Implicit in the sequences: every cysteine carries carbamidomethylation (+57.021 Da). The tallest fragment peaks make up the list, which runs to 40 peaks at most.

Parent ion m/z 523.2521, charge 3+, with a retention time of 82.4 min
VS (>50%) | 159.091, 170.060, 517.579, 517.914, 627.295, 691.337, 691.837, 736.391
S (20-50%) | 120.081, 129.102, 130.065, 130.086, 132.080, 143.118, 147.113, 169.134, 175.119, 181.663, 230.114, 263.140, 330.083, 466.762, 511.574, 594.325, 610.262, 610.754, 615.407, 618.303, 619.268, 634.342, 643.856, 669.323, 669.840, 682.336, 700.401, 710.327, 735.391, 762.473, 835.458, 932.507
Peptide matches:
#1 WGAPTITNDGVSIAK, carrying a calcium ion in place of two protons (+37.947 Da) at an undetermined site - 40%
Measured neutral mass: 1566.734 Da
Peak labels: y1 +K at 147.11, y12^2+ at 627.30, y14^2+ +GA at 691.34, y1-18 at 129.10, y1-17 at 130.09, y12-18^2+ at 618.30, y14-18^2+ at 682.34, parent-17^3+ at 517.58, imm W at 159.09, parent-17^3+ isotope at 517.91, y14^2+ isotope at 691.84

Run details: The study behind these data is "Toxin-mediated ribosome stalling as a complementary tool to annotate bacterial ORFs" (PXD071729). The specimen is from Mycobacterium tuberculosis H37Rv. The enzyme used for digestion was trypsin. The instrument used was Orbitrap Eclipse.